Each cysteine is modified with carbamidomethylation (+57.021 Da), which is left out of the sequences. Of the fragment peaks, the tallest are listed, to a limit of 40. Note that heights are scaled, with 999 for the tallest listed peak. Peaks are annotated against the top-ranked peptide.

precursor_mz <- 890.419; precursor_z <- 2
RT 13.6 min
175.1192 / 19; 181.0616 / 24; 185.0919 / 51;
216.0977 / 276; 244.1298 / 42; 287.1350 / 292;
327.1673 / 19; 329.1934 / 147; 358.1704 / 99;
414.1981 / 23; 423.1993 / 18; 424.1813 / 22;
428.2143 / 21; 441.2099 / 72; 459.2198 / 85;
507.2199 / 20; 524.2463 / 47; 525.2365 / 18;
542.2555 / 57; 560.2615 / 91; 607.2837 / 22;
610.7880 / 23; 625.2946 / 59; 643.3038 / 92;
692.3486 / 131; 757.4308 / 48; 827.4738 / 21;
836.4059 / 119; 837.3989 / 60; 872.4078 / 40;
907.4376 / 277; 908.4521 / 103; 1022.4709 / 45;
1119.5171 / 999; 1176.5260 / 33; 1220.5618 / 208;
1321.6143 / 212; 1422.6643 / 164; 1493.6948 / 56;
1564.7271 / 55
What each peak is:
y1: 175.1192
y3: 329.1934
y6: 692.3486
y8: 836.4059
y9: 907.4376
y10: 1022.4709
y11: 1119.5171
y12: 1220.5618
y12^2: 610.7880
y13: 1321.6143
y14: 1422.6643
y15: 1493.6948
y16: 1564.7271
b2: 216.0977
b3: 287.1350
b4: 358.1704
b5: 459.2198
b6: 560.2615
b5-18: 441.2099
b6-18: 542.2555
b7-18: 643.3038
internal SP: 185.0919
internal AAT: 244.1298
Ranked matches:
1. SQAATTTPDAGSPHEGPR (0.99)
Monoisotopic mass: 1778.8184 Da
Share of listed intensity explained: 86%
Cleavages seen: 12 of 17
From protein: tRNA(Ile)-lysidine synthase (hpt, Q0RBH6)
Location: 427-444
Organism: Frankia alni
Order taken from the database: S1-Q2, G11-S12, P13-E15, G16-P17

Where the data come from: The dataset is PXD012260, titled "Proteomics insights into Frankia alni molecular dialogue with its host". Sample source (organism): Frankia alni ACN14a. Conditions of this sample: strain: ACN14a. Protein digestion was performed with trypsin. Instrument of acquisition: Q Exactive.